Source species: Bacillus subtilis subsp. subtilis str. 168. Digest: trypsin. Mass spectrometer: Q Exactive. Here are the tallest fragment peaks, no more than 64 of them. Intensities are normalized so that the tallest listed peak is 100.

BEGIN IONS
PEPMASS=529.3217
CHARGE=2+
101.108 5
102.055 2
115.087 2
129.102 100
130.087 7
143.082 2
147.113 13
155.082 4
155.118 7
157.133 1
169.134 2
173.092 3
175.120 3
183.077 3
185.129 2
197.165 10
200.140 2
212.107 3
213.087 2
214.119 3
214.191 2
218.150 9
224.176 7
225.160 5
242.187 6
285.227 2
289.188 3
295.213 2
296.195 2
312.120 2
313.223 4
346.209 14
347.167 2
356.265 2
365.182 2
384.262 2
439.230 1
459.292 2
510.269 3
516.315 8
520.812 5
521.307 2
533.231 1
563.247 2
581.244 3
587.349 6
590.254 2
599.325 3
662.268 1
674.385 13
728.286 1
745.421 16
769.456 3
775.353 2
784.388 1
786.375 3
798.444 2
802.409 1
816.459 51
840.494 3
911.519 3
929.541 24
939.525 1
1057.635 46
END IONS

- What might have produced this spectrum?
  KLAASAGIGAAK
Est. probability: 0.99
Alternatives: n/a

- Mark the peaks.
  a1 at 101.108 | int AA-CO at 115.087 | y1-H2O at 129.102 | y1-NH3 at 130.087 | int AA at 143.082 | y1 at 147.113 | int LA-CO at 157.133 | int LA at 185.129 | y2-H2O at 200.140 | a2 at 214.191 | y2 at 218.150 | b2-H2O at 224.176 | b2-NH3 at 225.160 | b2 at 242.187 | a3 at 285.227 | y3 at 289.188 | b3-H2O at 295.213 | b3-NH3 at 296.195 | b3 at 313.223 | y4 at 346.209 | a4 at 356.265 | b4 at 384.262 | y5 at 459.292 | y6 at 516.315 | precursor-NH3^2 at 520.812 | y7 at 587.349 | y8 at 674.385 | y9 at 745.421 | b9 at 769.456 | y10-H2O at 798.444 | y10 at 816.459 | b10 at 840.494 | y11 at 929.541 | precursor at 1057.635

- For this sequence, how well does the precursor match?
  Error -0.3 ppm vs. calculated m/z 529.3218.